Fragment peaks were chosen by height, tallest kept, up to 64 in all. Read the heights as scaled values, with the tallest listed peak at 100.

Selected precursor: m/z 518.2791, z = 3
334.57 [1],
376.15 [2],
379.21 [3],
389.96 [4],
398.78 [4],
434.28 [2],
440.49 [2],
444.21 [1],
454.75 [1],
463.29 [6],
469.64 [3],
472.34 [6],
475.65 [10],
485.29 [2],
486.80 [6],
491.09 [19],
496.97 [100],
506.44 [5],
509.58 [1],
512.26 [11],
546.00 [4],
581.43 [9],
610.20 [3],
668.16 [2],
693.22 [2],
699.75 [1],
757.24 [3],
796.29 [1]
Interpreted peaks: 376.15 -> y1; 610.20 -> y3; 757.24 -> y4; 379.21 -> y4²⁺; 486.80 -> y6²⁺; 444.21 -> b2; 581.43 -> b3; 668.16 -> b4; 796.29 -> b5; 398.78 -> b5²⁺; 472.34 -> b6²⁺; 512.26 -> prec-H2O³⁺
Hits:
  (tmt)-TLHSQM(ox)M(ox)SK(tmt): confident
PTMs: a TMT 6/10/11-plex tag on the N-terminus, oxidation on M6, oxidation on M7 and a TMT 6/10/11-plex tag on K9
Molecular formula: C59[13C]8H115N15[15N]2O20S2
Intensity explained: 24%
Cleavages seen: 6 of 8
Protein match: DNA-directed RNA polymerase III subunit RPC6 (RPC34, P32910)
Residues: 17-25

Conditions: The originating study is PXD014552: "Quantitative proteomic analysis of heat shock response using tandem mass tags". Material from Saccharomyces cerevisiae was analysed. Recorded for this sample: run type: fraction series; method: TMT 2-plex, multinotch SPS-MS3, Orbitrap Fusion; fraction: fraction 3. Expect fragment mass errors of up to 0.5 m/z.